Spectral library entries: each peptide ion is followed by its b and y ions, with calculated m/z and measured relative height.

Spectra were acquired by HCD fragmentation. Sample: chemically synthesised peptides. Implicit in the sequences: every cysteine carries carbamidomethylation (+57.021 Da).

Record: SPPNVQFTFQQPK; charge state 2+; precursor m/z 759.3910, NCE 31
147.1128 <100> = y1
185.0921 <23> = b2
244.1656 <19> = y2
282.1448 <9> = b3
372.2242 <6> = y3
396.1878 <9> = b4
448.2372 <1> = y7 2+
495.2562 <11> = b5
500.2827 <1> = y4
623.3148 <5> = b6
647.3511 <16> = y5
667.3486 <38> = y11 2+
715.8750 <20> = y12 2+
748.3988 <11> = y6
770.3832 <3> = b7
871.4308 <1> = b8
895.4672 <24> = y7
1018.4993 <4> = b9
1023.5258 <19> = y8
1122.5942 <5> = y9
1236.6372 <3> = y10
1274.6165 <1> = b11
1333.6899 <17> = y11
1371.6692 <12> = b12

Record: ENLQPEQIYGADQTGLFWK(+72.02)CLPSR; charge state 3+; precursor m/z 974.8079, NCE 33
175.1190 <57> = y1
244.0928 <100> = b2
262.1510 <92> = y2
316.6629 <6> = y5 2+
357.1768 <34> = b3
485.2354 <6> = b4
509.7606 <16> = y7 2+
582.2882 <17> = b5
711.3308 <11> = b6
839.3893 <26> = b7
1115.5367 <13> = b9
1243.5953 <7> = b11
1358.6223 <71> = b12

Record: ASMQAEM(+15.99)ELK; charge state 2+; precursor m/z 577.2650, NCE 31
147.1128 <64> = y1
159.0764 <23> = b2
260.1969 <17> = y2
290.1169 <4> = b3
333.1624 <4> = y5 2+
368.6809 <1> = y6 2+
389.2395 <8> = y3
418.1755 <5> = b4
432.7102 <8> = y7 2+
489.2126 <6> = b5
498.2304 <23> = y8 2+
536.2748 <14> = y4
541.7465 <1> = y9 2+
618.2552 <3> = b6
665.3174 <43> = y5
736.3546 <100> = y6
864.4131 <56> = y7
894.3332 <3> = b8
995.4536 <13> = y8
1007.4172 <1> = b9
1082.4857 <6> = y9